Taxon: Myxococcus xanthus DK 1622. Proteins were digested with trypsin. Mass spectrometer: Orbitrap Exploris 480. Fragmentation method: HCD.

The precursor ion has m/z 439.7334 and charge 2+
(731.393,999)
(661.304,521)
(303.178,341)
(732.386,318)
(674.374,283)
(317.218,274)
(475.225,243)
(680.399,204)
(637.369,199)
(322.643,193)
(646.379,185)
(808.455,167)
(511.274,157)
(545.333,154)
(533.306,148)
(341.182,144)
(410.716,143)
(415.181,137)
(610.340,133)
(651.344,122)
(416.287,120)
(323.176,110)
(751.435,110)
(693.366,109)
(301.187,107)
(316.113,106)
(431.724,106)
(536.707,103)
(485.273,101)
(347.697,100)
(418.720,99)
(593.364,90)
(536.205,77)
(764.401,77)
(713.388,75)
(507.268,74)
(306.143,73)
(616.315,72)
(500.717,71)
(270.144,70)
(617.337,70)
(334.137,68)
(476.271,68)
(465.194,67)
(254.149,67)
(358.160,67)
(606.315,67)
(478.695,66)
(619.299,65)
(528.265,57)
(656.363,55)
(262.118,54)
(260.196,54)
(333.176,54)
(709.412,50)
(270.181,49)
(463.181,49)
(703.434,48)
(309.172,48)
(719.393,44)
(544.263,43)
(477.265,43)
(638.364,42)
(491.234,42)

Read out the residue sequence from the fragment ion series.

Precursor m/z 439.7334 at 2+ works out to 877.452 Da neutral mass.

The y series is read from the C-terminus and starts from water plus a proton (19.018):
y? 317.218: +298.200 = a gap of unknown composition
y? 416.287: +99.069 = V
y? 545.333: +129.046 = E
y? 674.374: +129.041 = E
y? 731.393: +57.019 = G
MH+ minus the last y ion: 147.07 = F

b ladder from the N-terminus, baseline proton = 1.007:
b? 334.137: +333.130 = a gap that fits F + W, or M(+15.99) + W (order open)
b? 463.181: +129.044 = E

Partial sequence: FGEEV{298.200}.

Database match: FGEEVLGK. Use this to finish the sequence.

LGK weighs 298.200, for the gap of 298.200.
Calculated mass 877.455 Da; observed 877.452 Da.

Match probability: 99%
Fragment annotation: 270.18 internal-VLG, 306.14 a3, 316.11 internal-GEE, 317.22 y3, 334.14 b3, 358.16 internal-EEV, 415.18 internal-GEEV, 416.29 y4, 463.18 b4, 545.33 y5, 656.36 y6-H2O, 674.37 y6, 713.39 y7-H2O, 731.39 y7
Probable co-eluting peptide: AGASGYLLK/2 at m/z 440.25, with 260.20 y2, 593.36 y5, 680.40 y6, 751.44 y7, 808.46 y8